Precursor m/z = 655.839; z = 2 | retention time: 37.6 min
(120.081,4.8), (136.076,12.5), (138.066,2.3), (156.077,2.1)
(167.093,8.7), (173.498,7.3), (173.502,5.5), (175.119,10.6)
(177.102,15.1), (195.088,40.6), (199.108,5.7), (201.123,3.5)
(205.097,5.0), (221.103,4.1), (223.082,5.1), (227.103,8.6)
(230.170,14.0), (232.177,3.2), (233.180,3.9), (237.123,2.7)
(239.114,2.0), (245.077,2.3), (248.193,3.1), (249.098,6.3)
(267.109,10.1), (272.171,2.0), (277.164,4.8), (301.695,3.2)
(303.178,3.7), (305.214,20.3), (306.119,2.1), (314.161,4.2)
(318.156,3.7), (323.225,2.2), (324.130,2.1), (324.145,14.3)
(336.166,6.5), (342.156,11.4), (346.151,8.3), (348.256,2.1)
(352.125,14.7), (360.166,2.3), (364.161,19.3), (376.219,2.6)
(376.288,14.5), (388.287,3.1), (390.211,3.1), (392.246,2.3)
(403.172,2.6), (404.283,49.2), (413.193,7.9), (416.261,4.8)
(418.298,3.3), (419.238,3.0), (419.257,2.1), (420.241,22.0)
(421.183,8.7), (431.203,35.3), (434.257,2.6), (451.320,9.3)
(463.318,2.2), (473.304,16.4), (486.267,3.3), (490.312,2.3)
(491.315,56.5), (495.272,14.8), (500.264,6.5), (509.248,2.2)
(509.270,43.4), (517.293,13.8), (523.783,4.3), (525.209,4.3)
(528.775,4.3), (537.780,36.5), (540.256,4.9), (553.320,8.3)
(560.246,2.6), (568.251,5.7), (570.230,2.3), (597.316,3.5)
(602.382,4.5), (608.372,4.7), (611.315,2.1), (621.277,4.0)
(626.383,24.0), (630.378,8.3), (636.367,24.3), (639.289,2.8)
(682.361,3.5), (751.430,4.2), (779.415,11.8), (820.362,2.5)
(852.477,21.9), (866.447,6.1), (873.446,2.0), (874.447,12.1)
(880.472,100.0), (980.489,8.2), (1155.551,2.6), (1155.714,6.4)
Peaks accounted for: 120.081 imm F, 136.076 imm Y, 167.093 int. HG-CO, 177.102 int. GF-CO, 195.088 int. HG, 199.108 int. PE-CO, 205.097 int. GF, 227.103 int. PE, 237.123 y(2), 239.114 int. EH-CO, 249.098 int. EH-H2O, 267.109 int. EH, 305.214 intact tag, 306.119 int. EHG-H2O, 324.130 int. EHG, 342.156 int. HGF, 346.151 int. PEH-H2O, 364.161 int. PEH, 376.288 a(1), 404.283 b(1), 413.193 y(4)-H2O, 421.183 int. PEHG, 431.203 y(4), 463.318 a(2), 473.304 b(2)-H2O, 491.315 b(2), 500.264 b(6)-H2O^2+, 509.270 b(6)^2+, 528.775 b(7)-H2O^2+, 537.780 b(7)^2+, 560.246 y(5), 568.251 int. PEHGF, 611.315 b(8)^2+, 626.383 a(3), 636.367 b(3)-H2O, 639.289 y(6)-H2O, 751.430 b(4), 820.362 y(7), 852.477 a(5), 880.472 b(5)
Top hit: [+304.2071]-VSYPEHGFA - almost certain, 98%
Chemical formula: C55[13C]7H88N12[15N]2O17
Calculated monoisotopic mass: 1309.6627 Da
Explained intensity: 67%
Bonds covered: 7 of 8
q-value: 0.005
Order not fixed by the main ion series: Y3-P4
Looks chimeric with: [+304.2071]-DPIEDINSPEHIQR (3+), giving 175.119 y(1), 303.178 y(2), 416.261 y(3), 517.293 b(2), 553.320 y(4), 630.378 b(3), 682.361 y(5), 779.415 y(6), 866.447 y(7), 874.447 b(5), 980.489 y(8)

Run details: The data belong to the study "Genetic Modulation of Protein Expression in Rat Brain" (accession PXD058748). The sample was taken from Rattus norvegicus. Digested with trypsin. Spectra were recorded on Orbitrap Fusion using HCD fragmentation.